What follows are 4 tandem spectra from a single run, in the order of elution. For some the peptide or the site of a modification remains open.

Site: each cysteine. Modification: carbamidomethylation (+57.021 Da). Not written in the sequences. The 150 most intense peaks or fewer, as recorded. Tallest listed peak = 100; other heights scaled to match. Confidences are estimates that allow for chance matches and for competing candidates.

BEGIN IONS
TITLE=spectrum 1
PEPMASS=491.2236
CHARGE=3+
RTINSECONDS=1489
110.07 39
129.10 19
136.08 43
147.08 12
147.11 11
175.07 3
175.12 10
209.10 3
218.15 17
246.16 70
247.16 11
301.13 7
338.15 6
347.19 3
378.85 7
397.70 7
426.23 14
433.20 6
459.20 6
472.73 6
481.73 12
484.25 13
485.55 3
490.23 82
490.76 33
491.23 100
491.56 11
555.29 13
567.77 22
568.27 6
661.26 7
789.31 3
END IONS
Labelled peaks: y1 +K 147.11, y2 +A 218.15, y3 +E 347.19, y4 +H 484.25, y5 +A 555.29, y10 2+ 567.77, y10 3+ 378.85, y11 3+ +Y 433.20, b2 +SS 175.07, b6 661.26, b7 +Q 789.31, b8 2+ +Q 459.20, y1-H2O 129.10, y7-NH3 2+ 397.70, a2 147.08, precursor-NH3 3+ 485.55, precursor 3+ 491.23, HA internal 209.10, YH internal 301.13, AHE internal 338.15, imm. H 110.07, imm. Y 136.08, y10 2+ isotope 568.27
Hits: {"SSYHADQQAHEAK": "99%"}
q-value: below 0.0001
Measured neutral mass: 1470.649 Da

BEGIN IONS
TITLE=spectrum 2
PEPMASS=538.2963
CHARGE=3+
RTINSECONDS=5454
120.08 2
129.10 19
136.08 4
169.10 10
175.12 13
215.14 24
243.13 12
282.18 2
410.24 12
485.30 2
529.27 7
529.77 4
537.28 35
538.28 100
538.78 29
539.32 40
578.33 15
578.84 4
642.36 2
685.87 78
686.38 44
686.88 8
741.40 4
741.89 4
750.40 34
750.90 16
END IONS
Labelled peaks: y1 +R 175.12, y8 2+ 485.30, y10 2+ +GE 578.33, y11 2+ +Q 642.36, y12 2+ +S 685.87, y13 2+ +E 750.40, b2 +IE 243.13, y13-H2O 2+ 741.40, a2 215.14, y10 2+ isotope 578.84, y12 2+ isotope 686.38, y12 2+ 2nd isotope 686.88, y13-H2O 2+ isotope 741.89, y13 2+ isotope 750.90
Hits: {"IESQGEVQALNIRR": "90%"}
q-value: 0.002
Measured neutral mass: 1611.867 Da

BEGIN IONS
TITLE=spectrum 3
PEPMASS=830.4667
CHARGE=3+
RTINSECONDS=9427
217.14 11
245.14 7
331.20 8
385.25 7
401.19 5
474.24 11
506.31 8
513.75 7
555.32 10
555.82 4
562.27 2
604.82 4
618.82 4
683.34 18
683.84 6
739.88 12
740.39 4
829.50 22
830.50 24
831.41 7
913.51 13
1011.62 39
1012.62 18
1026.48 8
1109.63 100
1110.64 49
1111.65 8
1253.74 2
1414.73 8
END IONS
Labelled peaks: y9 1011.62, y9 2+ 506.31, y11 +EL 1253.74, b9 1026.48, b9 2+ 513.75, b10 2+ +P 562.27, b11 2+ +I 618.82, b12 2+ +E 683.34, b13 2+ +L 739.88, b12 2+ isotope 683.84, y9 isotope 1012.62
Hits: {"GKDESRPQQPIELPVTNNLILK": "60%"}
Measured neutral mass: 2488.378 Da

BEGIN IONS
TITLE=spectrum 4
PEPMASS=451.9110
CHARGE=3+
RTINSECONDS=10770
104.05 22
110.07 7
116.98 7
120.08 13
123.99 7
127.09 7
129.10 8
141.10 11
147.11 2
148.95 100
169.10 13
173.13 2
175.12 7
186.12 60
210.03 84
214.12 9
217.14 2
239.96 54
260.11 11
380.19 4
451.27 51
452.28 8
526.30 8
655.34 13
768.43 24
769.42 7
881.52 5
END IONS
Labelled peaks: y1 +K 147.11, y4 +HLE 526.30, y5 +E 655.34, y6 +I 768.43, y7 +I 881.52, b2 +NV 214.12, y1-H2O 129.10, a2 186.12, AGM internal 260.11, IEH internal 380.19, imm. M 104.05, imm. H 110.07, y6 isotope 769.42
Hits: {"NVAGMIIEHLEK": "99%"}
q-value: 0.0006
Measured neutral mass: 1352.711 Da

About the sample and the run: The sample is from Pseudomonas putida KT2440. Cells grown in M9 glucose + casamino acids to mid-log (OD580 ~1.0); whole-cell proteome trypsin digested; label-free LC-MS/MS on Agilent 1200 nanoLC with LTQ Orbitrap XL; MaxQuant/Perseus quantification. Sample details: strain: PaW85 (KT2440 isogenic); material: whole cells; genotype: rluA deletion; medium: M9 glucose + casamino acids; time: mid-log phase. Protease for the digest: trypsin. Instrument used: LTQ Orbitrap XL.